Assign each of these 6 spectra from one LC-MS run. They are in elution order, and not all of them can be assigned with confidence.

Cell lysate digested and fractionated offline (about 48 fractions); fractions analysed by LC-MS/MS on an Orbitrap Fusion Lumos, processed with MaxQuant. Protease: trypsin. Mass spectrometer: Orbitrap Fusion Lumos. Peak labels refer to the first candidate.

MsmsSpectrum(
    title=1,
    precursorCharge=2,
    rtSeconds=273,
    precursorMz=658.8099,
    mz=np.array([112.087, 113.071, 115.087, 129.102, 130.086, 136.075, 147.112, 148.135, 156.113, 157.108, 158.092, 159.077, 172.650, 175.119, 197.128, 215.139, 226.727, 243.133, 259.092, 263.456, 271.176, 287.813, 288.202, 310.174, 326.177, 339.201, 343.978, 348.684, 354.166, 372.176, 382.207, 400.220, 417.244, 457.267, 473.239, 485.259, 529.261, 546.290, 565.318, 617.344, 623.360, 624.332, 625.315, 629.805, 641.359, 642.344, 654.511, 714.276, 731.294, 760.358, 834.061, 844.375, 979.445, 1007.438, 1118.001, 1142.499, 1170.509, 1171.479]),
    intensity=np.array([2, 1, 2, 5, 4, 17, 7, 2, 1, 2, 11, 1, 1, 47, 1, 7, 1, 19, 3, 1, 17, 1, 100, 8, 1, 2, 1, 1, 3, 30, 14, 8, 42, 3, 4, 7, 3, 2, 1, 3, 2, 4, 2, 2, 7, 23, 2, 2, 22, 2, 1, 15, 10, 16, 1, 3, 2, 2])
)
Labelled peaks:
147.112 → y1 +K
310.174 → y2 +Y
473.239 → y3 +Y
731.294 → b6
844.375 → b7 +I
1007.438 → b8 +Y
1170.509 → b9 +Y
129.102 → y1-H2O
130.086 → y1-NH3
1142.499 → y9-H2O
714.276 → b6-NH3
979.445 → a8
112.087 → imm. R-NH3
136.075 → imm. Y
Matches:
- RSENEDIYYK | 90%

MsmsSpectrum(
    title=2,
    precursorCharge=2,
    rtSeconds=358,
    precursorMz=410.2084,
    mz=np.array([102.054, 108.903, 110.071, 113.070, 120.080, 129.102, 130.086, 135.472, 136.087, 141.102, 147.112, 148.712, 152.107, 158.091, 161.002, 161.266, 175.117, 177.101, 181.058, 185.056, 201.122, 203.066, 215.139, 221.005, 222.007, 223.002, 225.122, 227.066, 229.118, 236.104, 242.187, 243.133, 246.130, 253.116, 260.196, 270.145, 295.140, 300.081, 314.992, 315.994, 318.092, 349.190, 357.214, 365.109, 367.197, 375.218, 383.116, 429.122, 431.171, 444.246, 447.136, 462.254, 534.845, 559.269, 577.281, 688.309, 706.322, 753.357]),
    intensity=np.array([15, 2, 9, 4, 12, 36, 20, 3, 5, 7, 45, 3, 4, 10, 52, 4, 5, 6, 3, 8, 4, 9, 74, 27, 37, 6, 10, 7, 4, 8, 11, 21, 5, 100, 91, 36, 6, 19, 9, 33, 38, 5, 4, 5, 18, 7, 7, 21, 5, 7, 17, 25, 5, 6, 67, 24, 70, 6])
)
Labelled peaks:
147.112 → y1 +K
260.196 → y2 +I
375.218 → y3 +D
462.254 → y4 +S
577.281 → y5 +D
706.322 → y6 +E
243.133 → b2 +LE
129.102 → y1-H2O
130.086 → y1-NH3
242.187 → y2-H2O
357.214 → y3-H2O
444.246 → y4-H2O
559.269 → y5-H2O
688.309 → y6-H2O
225.122 → b2-H2O
215.139 → a2
185.056 → internal-DS-H2O
201.122 → internal-DI-CO
203.066 → internal-DS
229.118 → internal-DI
300.081 → internal-DSD-H2O
318.092 → internal-DSD
447.136 → internal-EDSD
102.054 → imm. E
Matches:
- LEDSDIK | 50%
- LEDSDLK | 50%
Mass alone cannot separate the I and L versions.

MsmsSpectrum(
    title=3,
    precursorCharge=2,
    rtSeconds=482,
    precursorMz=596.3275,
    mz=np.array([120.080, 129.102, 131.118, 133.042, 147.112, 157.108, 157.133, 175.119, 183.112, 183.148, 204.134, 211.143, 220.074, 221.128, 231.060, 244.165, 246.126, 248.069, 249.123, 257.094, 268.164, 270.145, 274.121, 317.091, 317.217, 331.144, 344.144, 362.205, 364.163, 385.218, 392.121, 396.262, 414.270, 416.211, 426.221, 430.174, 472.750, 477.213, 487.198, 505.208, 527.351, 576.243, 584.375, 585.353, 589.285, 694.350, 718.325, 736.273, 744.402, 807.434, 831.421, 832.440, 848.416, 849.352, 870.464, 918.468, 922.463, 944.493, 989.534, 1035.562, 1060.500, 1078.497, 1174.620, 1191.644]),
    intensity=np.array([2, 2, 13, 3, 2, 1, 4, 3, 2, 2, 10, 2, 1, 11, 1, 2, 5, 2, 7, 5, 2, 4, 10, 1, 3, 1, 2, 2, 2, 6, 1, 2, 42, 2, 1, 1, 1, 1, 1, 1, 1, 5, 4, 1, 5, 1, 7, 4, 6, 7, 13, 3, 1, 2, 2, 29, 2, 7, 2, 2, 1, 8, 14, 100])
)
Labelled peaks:
175.119 → y1 +R
694.350 → y6
807.434 → y7 +I
922.463 → y8 +D
385.218 → b3 +RID
870.464 → b8
157.108 → y1-H2O
1191.644 → precursor
120.080 → imm. F
Matches:
- RIDISPSTFR | 90%

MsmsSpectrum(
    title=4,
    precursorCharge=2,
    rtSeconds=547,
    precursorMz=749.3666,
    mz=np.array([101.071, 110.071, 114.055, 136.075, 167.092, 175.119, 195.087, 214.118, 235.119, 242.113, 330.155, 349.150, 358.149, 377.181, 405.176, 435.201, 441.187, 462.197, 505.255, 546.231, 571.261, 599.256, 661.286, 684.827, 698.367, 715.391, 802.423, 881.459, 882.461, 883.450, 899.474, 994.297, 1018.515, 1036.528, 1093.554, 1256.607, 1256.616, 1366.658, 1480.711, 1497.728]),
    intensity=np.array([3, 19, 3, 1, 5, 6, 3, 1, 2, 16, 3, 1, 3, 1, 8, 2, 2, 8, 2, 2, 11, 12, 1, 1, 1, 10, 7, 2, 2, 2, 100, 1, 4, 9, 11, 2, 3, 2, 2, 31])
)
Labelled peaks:
175.119 → y1 +R
505.255 → y5
715.391 → y7 +PL
802.423 → y8 +S
899.474 → y9 +P
1036.528 → y10 +H
1093.554 → y11 +G
1256.616 → y12 +Y
114.055 → b1 +[Acetyl]-A
242.113 → b2 +Q
405.176 → b3 +Y
462.197 → b4 +G
599.256 → b5 +H
698.367 → y7-NH3
881.459 → y9-H2O
1018.515 → y10-H2O
1366.658 → y13-H2O
214.118 → a2
377.181 → a3
571.261 → a5
1497.728 → precursor
167.092 → internal-GH-CO
195.087 → internal-GH
235.119 → internal-HP
349.150 → internal-QYG
358.149 → internal-YGH
101.071 → imm. Q
110.071 → imm. H
136.075 → imm. Y
Matches:
- [Acetyl]-AQYGHPSPLGMAAR | 99%

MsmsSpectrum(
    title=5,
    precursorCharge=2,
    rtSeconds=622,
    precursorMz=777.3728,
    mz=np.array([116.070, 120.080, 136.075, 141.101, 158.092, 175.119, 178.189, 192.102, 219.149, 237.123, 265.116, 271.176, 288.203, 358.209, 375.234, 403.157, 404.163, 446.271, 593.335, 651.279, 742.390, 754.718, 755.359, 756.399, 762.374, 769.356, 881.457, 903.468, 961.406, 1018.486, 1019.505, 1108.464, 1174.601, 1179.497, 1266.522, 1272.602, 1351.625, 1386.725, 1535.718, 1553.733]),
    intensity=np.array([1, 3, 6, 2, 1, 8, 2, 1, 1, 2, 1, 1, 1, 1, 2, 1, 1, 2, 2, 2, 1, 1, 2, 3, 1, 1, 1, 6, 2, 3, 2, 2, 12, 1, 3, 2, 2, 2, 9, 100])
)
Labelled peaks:
175.119 → y1 +R
288.203 → y2 +I
375.234 → y3 +S
446.271 → y4 +A
593.335 → y5 +F
756.399 → y6 +Y
903.468 → y7 +F
1018.486 → y8 +D
1174.601 → y9 +R
265.116 → b2 +YT
651.279 → b5 +DRD
961.406 → b7 +FY
1108.464 → b8 +F
1179.497 → b9 +A
1266.522 → b10 +S
158.092 → y1-NH3
271.176 → y2-NH3
358.209 → y3-NH3
1272.602 → y10-NH3
237.123 → a2
1553.733 → precursor
120.080 → imm. F
136.075 → imm. Y
Matches:
- YTDRDFYFASIR | 99%

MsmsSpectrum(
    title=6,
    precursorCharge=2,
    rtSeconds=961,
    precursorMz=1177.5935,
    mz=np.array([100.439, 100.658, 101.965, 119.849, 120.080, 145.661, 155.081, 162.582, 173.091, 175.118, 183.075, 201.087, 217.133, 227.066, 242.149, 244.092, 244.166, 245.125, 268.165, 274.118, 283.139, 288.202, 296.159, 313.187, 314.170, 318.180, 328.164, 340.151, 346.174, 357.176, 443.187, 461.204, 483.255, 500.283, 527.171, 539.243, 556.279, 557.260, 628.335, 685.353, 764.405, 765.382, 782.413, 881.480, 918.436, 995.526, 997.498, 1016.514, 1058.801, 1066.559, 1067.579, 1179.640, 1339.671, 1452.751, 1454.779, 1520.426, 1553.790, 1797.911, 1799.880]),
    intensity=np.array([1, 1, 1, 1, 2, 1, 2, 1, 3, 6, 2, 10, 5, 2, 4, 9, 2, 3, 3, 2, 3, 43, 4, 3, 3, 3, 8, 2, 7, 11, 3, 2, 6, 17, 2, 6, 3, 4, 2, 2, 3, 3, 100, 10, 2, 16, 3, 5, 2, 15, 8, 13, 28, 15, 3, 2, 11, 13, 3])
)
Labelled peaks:
175.118 → y1 +R
288.202 → y2 +L
500.283 → y4 +PD
628.335 → y5 +Q
685.353 → y6 +G
782.413 → y7 +P
881.480 → y8 +V
995.526 → y9 +N
1066.559 → y10 +A
1179.640 → y11 +L
1339.671 → y12 +C[Carbamidomethyl]
1452.751 → y13 +L
1553.790 → y14 +T
1797.911 → y16 +PF
201.087 → b2 +EA
314.170 → b3 +L
557.260 → b5 +QD
483.255 → y4-NH3
764.405 → y7-H2O
765.382 → y7-NH3
183.075 → b2-H2O
296.159 → b3-H2O
539.243 → b5-H2O
997.498 → b9-H2O
173.091 → a2
155.081 → internal-PG
217.133 → internal-PF-CO
242.149 → internal-LQ
244.092 → internal-QD
245.125 → internal-PF
283.139 → internal-PGQ
313.187 → internal-ALQ
328.164 → internal-PFT-H2O
346.174 → internal-PFT
357.176 → internal-LQD
461.204 → internal-DPFT
120.080 → imm. F
Matches:
- EALQDPFTLC[Carbamidomethyl]LANVPGQPDLR | 99%